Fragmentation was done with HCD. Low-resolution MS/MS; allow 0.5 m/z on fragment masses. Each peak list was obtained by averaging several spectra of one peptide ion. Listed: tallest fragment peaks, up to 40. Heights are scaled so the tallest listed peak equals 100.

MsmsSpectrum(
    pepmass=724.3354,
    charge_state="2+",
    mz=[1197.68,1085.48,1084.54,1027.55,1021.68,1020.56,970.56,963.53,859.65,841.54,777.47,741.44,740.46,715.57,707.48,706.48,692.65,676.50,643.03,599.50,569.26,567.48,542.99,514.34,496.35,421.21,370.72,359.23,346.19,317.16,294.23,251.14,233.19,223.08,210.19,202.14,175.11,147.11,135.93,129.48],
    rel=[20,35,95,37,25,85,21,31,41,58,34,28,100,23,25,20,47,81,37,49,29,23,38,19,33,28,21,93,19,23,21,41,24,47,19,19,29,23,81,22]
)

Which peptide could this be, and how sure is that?
YSLGGETPM[Oxidation]HPSR
ID confidence: very high, 99%
Could also be: none in contention

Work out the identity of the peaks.
* 740.46 = y_6
* 1084.54 = y_10
* 359.23 = y_3
* 841.54 = y_7
* 599.50 = y_11++
* 223.08 = a_2
* 251.14 = b_2
* 542.99 = y_10++
* 1027.55 = y_9
* 643.03 = y_12++
* 1085.48 = y_10 isotope
* 496.35 = y_4
* 175.11 = y_1
* 421.21 = b_4
* 741.44 = y_6 isotope
* 233.19 = b_2-H2O
* 715.57 = parent-H2O++
* 370.72 = y_6++
* 970.56 = y_8
* 1197.68 = y_11
* 514.34 = y_9++
* 346.19 = b_3-H2O

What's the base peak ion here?
m/z 740.46 is assigned as y_6, that is, the last 6 residues (PMHPSR), charge 1+.

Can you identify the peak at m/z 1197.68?
Identity of m/z 1197.68: y_11 - the last 11 residues (LGGETPMHPSR), charge 1+.